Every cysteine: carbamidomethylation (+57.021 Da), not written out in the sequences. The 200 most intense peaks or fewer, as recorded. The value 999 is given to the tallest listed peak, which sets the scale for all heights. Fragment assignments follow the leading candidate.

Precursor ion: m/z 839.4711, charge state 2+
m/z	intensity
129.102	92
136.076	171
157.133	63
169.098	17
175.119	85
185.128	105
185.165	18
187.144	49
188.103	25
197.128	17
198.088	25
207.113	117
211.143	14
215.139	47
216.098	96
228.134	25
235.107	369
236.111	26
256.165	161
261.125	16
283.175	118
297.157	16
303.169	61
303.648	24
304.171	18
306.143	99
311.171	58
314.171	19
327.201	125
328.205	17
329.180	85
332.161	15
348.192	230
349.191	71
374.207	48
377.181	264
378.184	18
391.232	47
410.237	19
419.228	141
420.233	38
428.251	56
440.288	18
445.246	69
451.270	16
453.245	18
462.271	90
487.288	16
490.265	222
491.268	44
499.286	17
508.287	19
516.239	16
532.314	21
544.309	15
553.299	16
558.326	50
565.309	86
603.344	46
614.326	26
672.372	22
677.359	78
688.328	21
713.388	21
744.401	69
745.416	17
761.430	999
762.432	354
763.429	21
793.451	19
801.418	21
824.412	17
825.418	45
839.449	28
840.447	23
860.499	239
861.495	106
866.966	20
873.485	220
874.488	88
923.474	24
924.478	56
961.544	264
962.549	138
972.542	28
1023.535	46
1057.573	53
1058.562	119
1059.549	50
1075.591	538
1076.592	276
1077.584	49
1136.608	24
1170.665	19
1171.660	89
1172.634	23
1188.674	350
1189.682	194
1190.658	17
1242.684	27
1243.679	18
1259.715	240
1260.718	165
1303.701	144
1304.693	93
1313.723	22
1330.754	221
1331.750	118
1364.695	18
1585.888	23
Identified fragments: 175.119: y1+ +R, 451.270: y3+ +LY, 508.287: y4+ +G, 565.309: y5+ +G, 761.430: y7+ +PV, 860.499: y8+ +V, 961.544: y9+ +T, 1075.591: y10+ +N, 1188.674: y11+ +L, 1259.715: y12+ +A, 1330.754: y13+ +A, 235.107: b2+ +YA, 348.192: b3+ +I, 419.228: b4+ +A, 490.265: b5+ +A, 603.344: b6+ +L, 1170.665: b12+, 744.401: y7-NH3+, 1057.573: y10-H2O+, 1058.562: y10-NH3+, 1171.660: y11-NH3+, 1242.684: y12-NH3+, 1313.723: y13-NH3+, 801.418: b8-NH3+, 207.113: a2+, 391.232: a4+, 462.271: a5+, 157.133: AI-CO internal, 185.128: AI internal, 197.128: VP internal, 228.134: LN internal, 256.165: AIA internal, 311.171: PVGG internal, 327.201: AIAA internal, 136.076: imm(Y), 236.111: b2+ 13C, 328.205: AIAA internal 13C, 420.233: b4+ 13C, 491.268: b5+ 13C, 762.432: y7+ 13C, 763.429: y7+ 13C2, 861.495: y8+ 13C, 962.549: y9+ 13C, 1076.592: y10+ 13C, 1189.682: y11+ 13C, 1243.679: y12-NH3+ 13C, 1260.718: y12+ 13C, 1331.750: y13+ 13C
Interpretation: YAIAALNTVPVGGLYR (prob. 99%)
Mods: none
Theoretical neutral mass: 1676.9250 Da
Precursor mass error: +1.6 ppm
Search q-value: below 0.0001
Protein match: Glyoxalase/bleomycin resistance protein/dioxygenase (RAM_10035, A0A9R0NTT7)
Position in protein: 55-70
Taxon: Amycolatopsis mediterranei
Measured neutral mass: 1676.928 Da
Residues whose order the peaks leave open: Y1-A2, P10-V11, L14-Y15
Probably mixed in: NTLVVQEFPGKPAYVPVPYLER/3 at m/z 839.46, with 216.098: b2+, 329.180: b3+, 428.251: b4+, 677.359: y5+, 873.485: y7+, 1303.701: y11+

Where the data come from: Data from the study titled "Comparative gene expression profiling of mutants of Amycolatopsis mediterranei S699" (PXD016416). Biological source: Amycolatopsis mediterranei S699. Experimental condition: material: cells. Enzyme: trypsin. Measurements were performed with Q Exactive as the instrument.